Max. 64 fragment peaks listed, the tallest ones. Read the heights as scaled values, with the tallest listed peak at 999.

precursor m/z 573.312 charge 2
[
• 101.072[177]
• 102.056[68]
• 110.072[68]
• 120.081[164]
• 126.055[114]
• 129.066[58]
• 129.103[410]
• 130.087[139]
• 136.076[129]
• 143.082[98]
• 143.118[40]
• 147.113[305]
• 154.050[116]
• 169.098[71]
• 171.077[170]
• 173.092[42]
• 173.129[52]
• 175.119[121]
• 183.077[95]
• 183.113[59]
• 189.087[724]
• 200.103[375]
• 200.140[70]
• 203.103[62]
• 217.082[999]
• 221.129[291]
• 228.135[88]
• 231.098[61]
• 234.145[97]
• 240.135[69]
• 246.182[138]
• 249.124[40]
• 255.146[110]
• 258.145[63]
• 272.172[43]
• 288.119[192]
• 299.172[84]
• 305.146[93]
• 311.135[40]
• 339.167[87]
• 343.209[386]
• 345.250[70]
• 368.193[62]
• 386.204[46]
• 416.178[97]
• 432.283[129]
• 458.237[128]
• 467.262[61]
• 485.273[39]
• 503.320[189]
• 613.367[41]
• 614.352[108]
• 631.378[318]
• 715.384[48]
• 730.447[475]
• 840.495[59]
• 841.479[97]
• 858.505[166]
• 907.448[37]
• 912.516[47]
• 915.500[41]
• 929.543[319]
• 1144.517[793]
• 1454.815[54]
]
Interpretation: SEAQVQASVVK
ID confidence: near certain
Modifications: none; Calculated mass: 1144.6088 Da; Backbone bonds with an ion: 9 of 10; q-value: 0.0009; Neutral mass: 1144.609 Da; Peptide ends: one end was not made by the enzyme
Interpreted peaks: 101.072: imm Q | 102.056: imm E | 129.103: y1-H2O | 130.087: y1-NH3 | 147.113: y1 | 189.087: a2 | 200.103: int. AQ | 200.140: int. QV-CO | 217.082: b2 | 228.135: int. QV | 240.135: int. ASV-H2O | 246.182: y2 | 258.145: int. ASV | 288.119: b3 | 299.172: int. AQV | 345.250: y3 | 386.204: int. VQAS | 416.178: b4 | 432.283: y4 | 503.320: y5 | 613.367: y6-H2O | 614.352: y6-NH3 | 631.378: y6 | 730.447: y7 | 840.495: y8-H2O | 841.479: y8-NH3 | 858.505: y8 | 912.516: y9-NH3 | 929.543: y9

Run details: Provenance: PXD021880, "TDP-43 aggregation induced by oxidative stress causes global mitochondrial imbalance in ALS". The sample material stems from Mus musculus. The digest was prepared with trypsin. Spectrometer: Q Exactive HF. The peak lists were processed by MaxQuant, which moves fragments of known charge to their 1+ m/z.